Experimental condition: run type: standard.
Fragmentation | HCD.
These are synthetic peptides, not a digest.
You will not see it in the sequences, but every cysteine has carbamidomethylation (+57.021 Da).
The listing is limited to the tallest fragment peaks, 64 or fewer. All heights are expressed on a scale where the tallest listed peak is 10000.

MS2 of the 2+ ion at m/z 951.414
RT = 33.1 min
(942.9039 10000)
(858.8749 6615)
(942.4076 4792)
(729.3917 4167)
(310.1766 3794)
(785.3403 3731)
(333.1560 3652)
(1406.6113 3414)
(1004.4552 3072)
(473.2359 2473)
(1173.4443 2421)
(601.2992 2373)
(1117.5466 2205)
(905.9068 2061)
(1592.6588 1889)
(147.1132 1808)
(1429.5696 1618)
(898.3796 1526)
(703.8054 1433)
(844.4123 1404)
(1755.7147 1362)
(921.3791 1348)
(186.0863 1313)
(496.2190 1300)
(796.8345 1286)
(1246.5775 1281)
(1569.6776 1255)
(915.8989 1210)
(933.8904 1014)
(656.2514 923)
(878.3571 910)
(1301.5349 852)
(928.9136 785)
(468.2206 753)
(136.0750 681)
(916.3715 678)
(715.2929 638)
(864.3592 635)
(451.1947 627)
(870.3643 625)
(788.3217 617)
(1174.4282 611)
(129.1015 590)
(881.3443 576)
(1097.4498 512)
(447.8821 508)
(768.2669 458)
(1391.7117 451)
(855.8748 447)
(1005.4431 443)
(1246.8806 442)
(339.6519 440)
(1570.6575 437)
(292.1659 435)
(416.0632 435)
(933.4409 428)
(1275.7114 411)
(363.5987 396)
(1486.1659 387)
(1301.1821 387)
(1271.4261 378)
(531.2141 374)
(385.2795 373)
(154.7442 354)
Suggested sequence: ANFYCELCDKQYYK
Match probability: 99%
Elemental formula: C85H120N20O26S2; Calculated mass: 1900.8124 Da; Backbone bonds with an ion: 13 of 13; Precursor neutral mass: 1900.813 Da; Order taken from the database: none
Ions assigned: 147.1132 y1 | 310.1766 y2 | 473.2359 y3 | 601.2992 y4 | 729.3917 y5 | 844.4123 y6 | 1004.4552 y7 | 1117.5466 y8 | 1246.5775 y9 | 1406.6113 y10 | 703.8054 y10++ | 1569.6776 y11 | 785.3403 y11++ | 858.8749 y12++ | 915.8989 y13++ | 186.0863 b2 | 333.1560 b3 | 496.2190 b4 | 656.2514 b5 | 898.3796 b7 | 1173.4443 b9 | 1301.5349 b10 | 1429.5696 b11 | 715.2929 b11++ | 1592.6588 b12 | 796.8345 b12++ | 1755.7147 b13 | 878.3571 b13++ | 129.1015 y1-H2O | 292.1659 y2-H2O | 768.2669 b6-NH3 | 881.3443 b7-NH3 | 788.3217 b12-NH3++ | 942.4076 prec-H2O++ | 942.9039 prec-NH3++ | 136.0750 immonium Y